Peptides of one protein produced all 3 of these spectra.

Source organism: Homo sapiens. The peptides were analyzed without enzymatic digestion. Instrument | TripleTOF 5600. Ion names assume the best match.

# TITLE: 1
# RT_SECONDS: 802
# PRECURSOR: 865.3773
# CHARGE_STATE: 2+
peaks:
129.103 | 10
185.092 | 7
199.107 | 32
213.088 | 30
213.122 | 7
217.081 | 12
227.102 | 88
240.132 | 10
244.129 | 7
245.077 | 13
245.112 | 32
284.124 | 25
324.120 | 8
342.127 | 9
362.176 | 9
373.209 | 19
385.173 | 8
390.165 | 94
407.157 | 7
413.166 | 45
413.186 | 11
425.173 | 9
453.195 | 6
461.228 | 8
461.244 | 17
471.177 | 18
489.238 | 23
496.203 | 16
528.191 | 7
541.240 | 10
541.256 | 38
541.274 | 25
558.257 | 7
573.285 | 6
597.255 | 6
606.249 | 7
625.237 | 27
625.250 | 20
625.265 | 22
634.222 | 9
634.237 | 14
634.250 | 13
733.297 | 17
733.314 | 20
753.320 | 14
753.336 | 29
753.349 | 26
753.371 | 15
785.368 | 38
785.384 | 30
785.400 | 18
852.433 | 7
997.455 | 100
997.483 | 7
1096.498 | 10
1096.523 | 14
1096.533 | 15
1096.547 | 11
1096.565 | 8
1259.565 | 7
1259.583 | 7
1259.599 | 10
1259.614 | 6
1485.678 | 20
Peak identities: 245.112 = y2, 373.209 = y3, 573.285 = y5, 785.368 = y7, 997.455 = y9, 1096.523 = y10, 1259.583 = y11, 1485.678 = y13, 245.077 = b2, 342.127 = b3, 471.177 = b4, 634.237 = b5, 733.297 = b6, 227.102 = y2-H2O, 324.120 = b3-H2O, 217.081 = a2, 284.124 = int(PDA), 390.165 = int(PEY), 413.166 = int(PDAE), 489.238 = int(PEYV), 496.203 = int(PDPDA), 625.250 = int(PDPDAE)
Suggested sequence: DEPEYVPDPDAEKPE (firm)

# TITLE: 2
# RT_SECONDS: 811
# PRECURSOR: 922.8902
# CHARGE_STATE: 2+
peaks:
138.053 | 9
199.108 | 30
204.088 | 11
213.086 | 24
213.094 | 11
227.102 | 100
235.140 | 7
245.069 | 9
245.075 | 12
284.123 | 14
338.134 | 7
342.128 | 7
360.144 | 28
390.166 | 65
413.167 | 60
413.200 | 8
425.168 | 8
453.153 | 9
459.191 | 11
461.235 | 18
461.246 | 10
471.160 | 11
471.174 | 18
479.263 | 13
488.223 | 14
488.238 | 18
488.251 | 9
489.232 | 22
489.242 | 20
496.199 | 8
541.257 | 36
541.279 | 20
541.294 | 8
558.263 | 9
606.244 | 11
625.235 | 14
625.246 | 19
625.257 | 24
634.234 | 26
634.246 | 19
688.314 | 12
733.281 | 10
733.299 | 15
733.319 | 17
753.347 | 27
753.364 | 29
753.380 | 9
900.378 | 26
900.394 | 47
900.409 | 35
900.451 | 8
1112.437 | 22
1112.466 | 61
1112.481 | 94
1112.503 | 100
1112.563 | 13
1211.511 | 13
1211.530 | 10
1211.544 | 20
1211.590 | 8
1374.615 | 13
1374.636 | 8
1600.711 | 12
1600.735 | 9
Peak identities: 360.144 = y3, 488.238 = y4, 688.314 = y6, 900.394 = y8, 1112.481 = y10, 1211.544 = y11, 1374.615 = y12, 1600.711 = y14, 245.075 = b2, 342.128 = b3, 471.174 = b4, 634.234 = b5, 733.299 = b6, 453.153 = b4-H2O, 606.244 = a5, 284.123 = int(PDA), 390.166 = int(PEY), 413.167 = int(PDAE), 425.168 = int(PDPD), 489.232 = int(PEYV), 625.246 = int(PDPDAE)
Suggested sequence: DEPEYVPDPDAEKPED (firm)

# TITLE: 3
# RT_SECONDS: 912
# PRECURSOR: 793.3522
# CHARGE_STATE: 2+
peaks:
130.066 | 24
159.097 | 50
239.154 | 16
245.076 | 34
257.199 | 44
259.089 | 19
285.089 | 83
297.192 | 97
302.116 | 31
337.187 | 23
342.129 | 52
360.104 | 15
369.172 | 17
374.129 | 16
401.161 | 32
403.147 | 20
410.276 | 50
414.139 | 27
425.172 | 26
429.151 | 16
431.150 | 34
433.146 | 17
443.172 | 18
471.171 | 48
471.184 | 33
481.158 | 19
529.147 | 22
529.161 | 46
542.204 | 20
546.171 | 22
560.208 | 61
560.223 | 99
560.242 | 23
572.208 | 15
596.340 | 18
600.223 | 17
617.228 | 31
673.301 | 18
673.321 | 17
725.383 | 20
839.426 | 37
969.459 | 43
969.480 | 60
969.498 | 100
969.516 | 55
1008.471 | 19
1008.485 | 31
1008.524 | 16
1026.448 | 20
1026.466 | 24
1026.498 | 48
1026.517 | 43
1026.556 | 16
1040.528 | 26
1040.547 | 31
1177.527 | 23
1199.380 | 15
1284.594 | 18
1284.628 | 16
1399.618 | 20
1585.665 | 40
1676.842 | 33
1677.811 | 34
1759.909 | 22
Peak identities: 560.223 = y5, 673.301 = y6, 969.480 = y9, 1040.528 = y10, 1284.594 = y12, 1399.618 = y13, 302.116 = b2, 431.150 = b3, 617.228 = b5, 1026.498 = b9, 542.204 = y5-H2O, 1008.485 = b9-H2O, 297.192 = int(PAK), 342.129 = int(PDE), 360.104 = int(DED), 410.276 = int(PAKI), 471.171 = int(PDEE)
Suggested sequence: WDEDAPAKIPDEEA (firm)

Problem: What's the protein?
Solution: Calnexin (CANX, P27824).

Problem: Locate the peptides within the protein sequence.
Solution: WDEDAPAKIPDEEA (304-317), DEPEYVPDPDAEKPE (326-340), DEPEYVPDPDAEKPED (326-341).

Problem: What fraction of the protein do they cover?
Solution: Covered residues: 30/592 (5%).